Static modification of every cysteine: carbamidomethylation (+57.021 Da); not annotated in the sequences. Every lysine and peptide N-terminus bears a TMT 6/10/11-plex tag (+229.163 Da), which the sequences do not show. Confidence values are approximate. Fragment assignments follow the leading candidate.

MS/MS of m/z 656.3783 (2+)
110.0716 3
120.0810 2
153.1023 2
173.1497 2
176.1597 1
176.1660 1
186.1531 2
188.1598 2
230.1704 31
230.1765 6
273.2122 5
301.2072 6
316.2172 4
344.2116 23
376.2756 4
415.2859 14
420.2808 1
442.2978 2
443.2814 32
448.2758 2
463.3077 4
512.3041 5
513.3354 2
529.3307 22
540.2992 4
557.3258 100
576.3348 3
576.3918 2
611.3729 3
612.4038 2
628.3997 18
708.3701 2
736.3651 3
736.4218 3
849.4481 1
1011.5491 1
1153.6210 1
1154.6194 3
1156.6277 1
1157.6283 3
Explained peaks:
ion	m/z
immonium F	120.0810
whole tag	230.1704
a1	273.2122
b1	301.2072
y1	376.2756
a2	420.2808
b2	448.2758
y2	463.3077
b3	576.3348
y3	576.3918
a4	708.3701
b4	736.3651
y4	736.4218
b5	849.4481
y6	1011.5491
Top hit: AFQCLSK (90%)
Mods: only the fixed ones
Calculated mass: 1310.7422 Da
Precursor mass error: -0.1 ppm
Explained intensity: 21%
Bonds covered: 6 of 6
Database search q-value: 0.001
Source protein: Tetratricopeptide repeat protein 27 (TTC27, Q6P3X3)
Residues: 733-739
Precursor neutral mass: 1310.742 Da

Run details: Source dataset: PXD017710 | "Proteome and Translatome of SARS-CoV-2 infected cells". Organism: Homo sapiens. Recorded for this sample: run type: fraction series; material: cells; fraction: 7. Protease used: trypsin. Note that the data were acquired on Q Exactive HF with HCD fragmentation.